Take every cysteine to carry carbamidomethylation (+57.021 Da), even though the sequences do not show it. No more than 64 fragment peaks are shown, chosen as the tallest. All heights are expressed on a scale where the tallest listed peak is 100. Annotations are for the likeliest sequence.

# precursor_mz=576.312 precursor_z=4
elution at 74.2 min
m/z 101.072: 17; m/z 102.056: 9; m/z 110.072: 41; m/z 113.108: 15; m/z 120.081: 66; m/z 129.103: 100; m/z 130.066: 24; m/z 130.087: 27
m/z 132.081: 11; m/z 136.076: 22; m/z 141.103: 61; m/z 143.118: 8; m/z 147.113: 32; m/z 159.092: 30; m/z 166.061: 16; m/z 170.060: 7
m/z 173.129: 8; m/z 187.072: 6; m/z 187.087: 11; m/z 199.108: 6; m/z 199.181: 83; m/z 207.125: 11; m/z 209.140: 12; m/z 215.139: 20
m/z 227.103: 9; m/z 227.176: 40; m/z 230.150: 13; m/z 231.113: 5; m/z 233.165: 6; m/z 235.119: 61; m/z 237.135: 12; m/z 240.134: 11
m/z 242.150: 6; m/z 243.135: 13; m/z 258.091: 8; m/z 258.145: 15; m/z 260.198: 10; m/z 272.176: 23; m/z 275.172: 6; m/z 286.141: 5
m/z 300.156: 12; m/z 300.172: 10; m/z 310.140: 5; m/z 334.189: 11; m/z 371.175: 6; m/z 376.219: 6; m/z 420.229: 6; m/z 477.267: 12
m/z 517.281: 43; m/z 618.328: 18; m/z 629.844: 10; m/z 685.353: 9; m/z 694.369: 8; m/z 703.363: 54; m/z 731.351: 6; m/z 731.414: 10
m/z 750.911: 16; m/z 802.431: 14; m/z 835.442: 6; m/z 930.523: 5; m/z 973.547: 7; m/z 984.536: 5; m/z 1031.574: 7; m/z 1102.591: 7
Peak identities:
y1 +K 147.113
y2 +Q 275.172
y3 +T 376.219
y4 +T 477.267
y6 +PE 703.363
y7 +V 802.431
y8 +K 930.523
y9 +T 1031.574
y14 2+ 835.442
b2 +IW 300.172
b12 2+ 750.911
y1-H2O 129.103
y1-NH3 130.087
y2-NH3 258.145
y6-H2O 685.353
a2 272.176
PHV internal 334.189
PHVYSF internal 731.351
Imm-Q 101.072
Imm-E 102.056
Imm-H 110.072
Imm-F 120.081
Imm-Y 136.076
Imm-W 159.092
Candidate: IWPHVYSFLQTKVPETTQK
Reliability: 0.99
Backbone bonds with an ion: 10 of 18
Taxon: Mus musculus

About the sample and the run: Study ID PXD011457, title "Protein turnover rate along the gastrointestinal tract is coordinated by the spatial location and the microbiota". The biological source of the sample is Mus musculus. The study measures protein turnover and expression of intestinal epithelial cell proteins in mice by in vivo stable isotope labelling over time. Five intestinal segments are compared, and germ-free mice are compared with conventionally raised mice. Sample conditions: fraction: SAX fraction pH 3. The digesting enzyme was trypsin. MS2 fragmentation method: HCD.